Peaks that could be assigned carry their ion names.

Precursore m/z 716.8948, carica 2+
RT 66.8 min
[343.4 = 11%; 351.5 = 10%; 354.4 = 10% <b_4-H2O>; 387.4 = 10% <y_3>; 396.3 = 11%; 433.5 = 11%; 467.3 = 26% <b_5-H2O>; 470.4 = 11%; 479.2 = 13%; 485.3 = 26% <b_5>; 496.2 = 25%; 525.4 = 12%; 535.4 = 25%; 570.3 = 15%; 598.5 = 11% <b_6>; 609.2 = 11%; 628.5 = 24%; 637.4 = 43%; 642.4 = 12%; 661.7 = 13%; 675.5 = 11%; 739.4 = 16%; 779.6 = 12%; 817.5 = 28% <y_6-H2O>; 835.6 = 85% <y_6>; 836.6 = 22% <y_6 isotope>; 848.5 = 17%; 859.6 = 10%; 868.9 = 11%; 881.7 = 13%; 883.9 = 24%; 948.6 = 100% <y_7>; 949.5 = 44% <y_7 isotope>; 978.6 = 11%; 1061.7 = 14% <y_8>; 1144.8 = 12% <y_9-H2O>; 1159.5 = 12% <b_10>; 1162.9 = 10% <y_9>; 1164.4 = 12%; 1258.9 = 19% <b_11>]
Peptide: AAQTLLW(+31.99)TELVR, probable
Modified residues: dioxidation on W7
Elemental formula: C64H105N17O20
Theoretical neutral mass: 1431.7722 Da
Precursor mass error: +2.0 ppm
Matched intensity: 53%
Backbone bonds with an ion: 7 of 11
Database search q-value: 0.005

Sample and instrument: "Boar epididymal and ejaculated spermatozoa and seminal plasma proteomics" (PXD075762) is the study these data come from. Species: Sus scrofa domesticus. Proteins were proteolysed with trypsin. The instrument in this experiment was LTQ Orbitrap Velos; ions were fragmented by CID. Fragment masses are of low resolution, good to about 0.5 m/z.